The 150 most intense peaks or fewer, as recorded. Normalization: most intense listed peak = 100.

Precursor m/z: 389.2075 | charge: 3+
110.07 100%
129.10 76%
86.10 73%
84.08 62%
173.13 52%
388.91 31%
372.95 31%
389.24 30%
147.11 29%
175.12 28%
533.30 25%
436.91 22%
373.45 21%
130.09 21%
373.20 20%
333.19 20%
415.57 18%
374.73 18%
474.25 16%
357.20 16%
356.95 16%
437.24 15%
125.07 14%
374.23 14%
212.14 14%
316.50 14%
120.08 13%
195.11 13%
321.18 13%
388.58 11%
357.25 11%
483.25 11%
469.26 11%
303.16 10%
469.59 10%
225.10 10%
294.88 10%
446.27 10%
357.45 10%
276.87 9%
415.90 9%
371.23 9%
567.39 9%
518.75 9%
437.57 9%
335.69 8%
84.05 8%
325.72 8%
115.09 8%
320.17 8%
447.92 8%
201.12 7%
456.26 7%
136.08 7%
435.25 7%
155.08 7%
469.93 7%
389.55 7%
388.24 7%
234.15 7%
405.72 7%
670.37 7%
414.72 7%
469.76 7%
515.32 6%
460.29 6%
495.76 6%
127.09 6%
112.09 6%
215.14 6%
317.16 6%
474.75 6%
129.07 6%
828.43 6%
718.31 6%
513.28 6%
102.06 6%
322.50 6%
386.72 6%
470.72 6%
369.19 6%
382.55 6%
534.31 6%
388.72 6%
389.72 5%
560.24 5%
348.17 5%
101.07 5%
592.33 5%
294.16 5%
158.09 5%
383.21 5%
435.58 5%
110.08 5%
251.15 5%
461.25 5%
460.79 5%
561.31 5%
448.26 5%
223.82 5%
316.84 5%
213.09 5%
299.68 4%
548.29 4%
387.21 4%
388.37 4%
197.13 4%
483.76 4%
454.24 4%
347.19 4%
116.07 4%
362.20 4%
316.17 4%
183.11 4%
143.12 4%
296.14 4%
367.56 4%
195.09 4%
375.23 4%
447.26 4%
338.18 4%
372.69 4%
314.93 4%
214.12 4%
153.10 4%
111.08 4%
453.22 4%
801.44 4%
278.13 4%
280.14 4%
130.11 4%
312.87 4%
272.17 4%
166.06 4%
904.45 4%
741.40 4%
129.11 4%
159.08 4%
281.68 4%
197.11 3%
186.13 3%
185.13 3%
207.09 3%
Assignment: SLHSAHSLASR
Match confidence: confident
Other contenders: none
Mods: none
Monoisotopic mass: 1164.6000 Da
Error: +0.6 ppm
Matched intensity: 31%
Backbone bonds with an ion: 9 of 10
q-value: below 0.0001
Protein: Protein transport protein Sec16A (SEC16A, O15027)
Protein positions: 1356-1366
Precursor neutral mass: 1164.601 Da
Assignments:
  86.10 L/I immonium
  110.07 H immonium
  111.08 H immonium iso1
  112.09 R-NH3 immonium
  129.11 R immonium
  158.09 y1-NH3
  173.13 a2
  175.12 y1
  183.11 b2-H2O
  201.12 b2
  278.13 internal HSA-H2O
  296.14 internal HSA
  316.17 y3-NH3
  317.16 b6^2
  320.17 b3-H2O
  322.50 y9^3
  333.19 y3
  335.69 y6^2
  338.18 b3
  362.20 y7-H2O^2
  383.21 precursor-H2O^3
  405.72 y8-H2O^2
  414.72 y8^2
  446.27 y4
  474.25 y9-H2O^2
  474.75 y9-H2O^2 iso1
  483.25 y9^2
  533.30 y5
  534.31 y5 iso1
  670.37 y6
  741.40 y7
  828.43 y8
  904.45 b9

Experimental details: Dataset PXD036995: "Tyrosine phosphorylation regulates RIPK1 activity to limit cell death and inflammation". The sample comes from Homo sapiens. Sample details: strain: HEK293T; material: cells; genotype: overexpression of Flag-tagged human RIPK1; treatment: anti-Flag pull-down of Flag-RIPK1; extract: anti-Flag immunoprecipitate, in-gel tryptic digest. The proteins were cleaved with trypsin. Precursors were fragmented using HCD; instrument: Orbitrap Fusion.